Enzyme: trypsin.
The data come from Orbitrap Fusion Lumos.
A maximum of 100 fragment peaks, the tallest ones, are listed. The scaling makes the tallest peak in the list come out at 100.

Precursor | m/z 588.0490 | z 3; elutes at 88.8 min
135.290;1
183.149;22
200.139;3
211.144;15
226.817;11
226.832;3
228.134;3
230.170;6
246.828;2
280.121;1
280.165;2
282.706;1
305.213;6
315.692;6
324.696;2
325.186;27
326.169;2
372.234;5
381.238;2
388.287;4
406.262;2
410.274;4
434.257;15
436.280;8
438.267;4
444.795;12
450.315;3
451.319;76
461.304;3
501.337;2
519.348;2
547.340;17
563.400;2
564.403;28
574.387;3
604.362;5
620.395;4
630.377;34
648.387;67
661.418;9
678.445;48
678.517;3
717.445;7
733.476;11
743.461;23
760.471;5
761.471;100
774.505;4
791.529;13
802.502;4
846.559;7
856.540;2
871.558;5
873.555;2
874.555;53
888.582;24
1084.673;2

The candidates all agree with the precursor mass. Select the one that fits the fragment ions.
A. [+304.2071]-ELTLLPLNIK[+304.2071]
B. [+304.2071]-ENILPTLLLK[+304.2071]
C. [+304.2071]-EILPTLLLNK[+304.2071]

Result: A, [+304.2071]-ELTLLPLNIK[+304.2071].

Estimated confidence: very high, 99%
Identified fragments: 183.149: LP-CO internal, 200.139: LN-CO internal, 211.144: LP internal, 228.134: LN internal, 282.706: y2++, 305.213: cleaved tag, 325.186: PLN internal, 406.262: a1, 434.257: b1, 436.280: y5-NH3++, 438.267: LPLN internal, 444.795: y5++, 451.319: y1, 501.337: y6++, 519.348: a2, 547.340: b2, 564.403: y2, 620.395: a3, 630.377: b3-H2O, 648.387: b3, 661.418: y3-NH3, 678.445: y3, 733.476: a4, 743.461: b4-H2O, 761.471: b4, 774.505: y4-NH3, 791.529: y4, 846.559: a5, 856.540: b5-H2O, 871.558: y5-NH3, 874.555: b5, 888.582: y5